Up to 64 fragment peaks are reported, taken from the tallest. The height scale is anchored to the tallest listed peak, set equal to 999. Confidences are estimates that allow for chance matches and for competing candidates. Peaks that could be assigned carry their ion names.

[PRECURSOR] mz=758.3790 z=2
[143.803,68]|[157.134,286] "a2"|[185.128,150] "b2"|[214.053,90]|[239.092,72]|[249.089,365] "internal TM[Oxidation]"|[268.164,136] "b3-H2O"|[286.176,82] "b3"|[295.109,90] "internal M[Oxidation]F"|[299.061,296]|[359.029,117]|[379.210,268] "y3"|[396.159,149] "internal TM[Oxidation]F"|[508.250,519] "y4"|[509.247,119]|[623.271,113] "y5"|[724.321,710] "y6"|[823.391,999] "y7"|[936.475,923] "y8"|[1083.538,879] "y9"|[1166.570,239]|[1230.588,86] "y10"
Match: ALTM[Oxidation]FLVTDEGFR, probability 0.99
Modifications: oxidation on M4
Chemical formula: C68H106N16O21S
Theoretical neutral mass: 1514.7439 Da
Precursor error: -0.3 ppm
From protein: FAS1 domain-containing protein (CHLRE_09g393450v5, A0A2K3DDB9)
Position in protein: 61-73
Organism: Chlamydomonas reinhardtii
Stretches of unproven order: A1-L2, G11-R13

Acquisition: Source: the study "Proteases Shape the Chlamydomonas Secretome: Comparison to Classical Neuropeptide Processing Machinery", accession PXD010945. Sample: Chlamydomonas reinhardtii. Experimental condition: material: soluble secretome of mating gametes; extract: SDS-PAGE gel slice, tryptic digest. Peptides were generated by digestion with trypsin. Instrument of acquisition: Orbitrap Fusion.